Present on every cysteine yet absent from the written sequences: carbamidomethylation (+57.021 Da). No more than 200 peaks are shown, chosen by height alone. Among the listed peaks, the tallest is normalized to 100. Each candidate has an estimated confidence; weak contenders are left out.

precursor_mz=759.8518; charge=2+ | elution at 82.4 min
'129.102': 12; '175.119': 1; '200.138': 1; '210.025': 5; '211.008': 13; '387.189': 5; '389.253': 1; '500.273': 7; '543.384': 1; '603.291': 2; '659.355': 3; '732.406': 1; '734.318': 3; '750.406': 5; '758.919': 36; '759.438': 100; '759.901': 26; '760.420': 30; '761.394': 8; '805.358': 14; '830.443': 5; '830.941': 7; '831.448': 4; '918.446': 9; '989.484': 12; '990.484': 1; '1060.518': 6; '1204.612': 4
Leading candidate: GSADQAALAMQDNAR [99%]
Formula: C59H99N21O24S
Matched intensity: 15%
Backbone bonds with an ion: 6 of 14
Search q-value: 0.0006
Protein match: Methyl-accepting chemotaxis transducer (PP_1819, Q88LV8)
Protein's organism: Pseudomonas putida
Observed mass: 1517.689 Da
Marked peaks: 175.119 [y1] | 734.318 [y6] | 805.358 [y7] | 918.446 [y8] | 989.484 [y9] | 990.484 [y9 M+1] | 1060.518 [y10]

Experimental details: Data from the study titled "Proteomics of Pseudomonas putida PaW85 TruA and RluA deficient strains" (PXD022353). The sample comes from Pseudomonas putida KT2440. Experimental condition: strain: PaW85 (KT2440 isogenic); material: whole cells; genotype: truA deletion; medium: M9 glucose + casamino acids; time: mid-log phase. Enzyme used for proteolysis: trypsin. MS used: LTQ Orbitrap XL.